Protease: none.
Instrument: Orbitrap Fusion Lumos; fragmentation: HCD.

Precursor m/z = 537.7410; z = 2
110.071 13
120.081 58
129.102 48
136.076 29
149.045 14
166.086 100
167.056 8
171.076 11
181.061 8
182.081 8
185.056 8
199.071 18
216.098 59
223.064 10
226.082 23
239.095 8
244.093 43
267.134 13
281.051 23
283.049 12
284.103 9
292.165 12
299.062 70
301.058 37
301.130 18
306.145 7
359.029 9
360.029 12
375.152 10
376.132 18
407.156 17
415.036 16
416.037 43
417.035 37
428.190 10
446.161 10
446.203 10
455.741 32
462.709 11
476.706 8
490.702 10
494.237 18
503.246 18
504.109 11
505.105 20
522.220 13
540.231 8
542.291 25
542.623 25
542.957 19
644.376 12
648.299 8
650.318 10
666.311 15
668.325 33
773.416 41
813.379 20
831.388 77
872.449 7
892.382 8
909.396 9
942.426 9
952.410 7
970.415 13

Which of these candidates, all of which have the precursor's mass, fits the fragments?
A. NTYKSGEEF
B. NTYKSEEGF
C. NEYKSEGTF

C fits best. Totals of matched b and y ions: 3 for A, 3 for B and 8 for C.

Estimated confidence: near certain
Peak labels:
120.081  immonium F
136.076  immonium Y
166.086  y1
216.098  a2
226.082  b2-H2O
244.093  b2
267.134  y2
292.165  internal YK
306.145  y3-H2O
375.152  internal SEGT
407.156  b3
522.220  y5-H2O
540.231  y5
650.318  y6-H2O
668.325  y6
813.379  y7-H2O
831.388  y7
909.396  b8
942.426  y8-H2O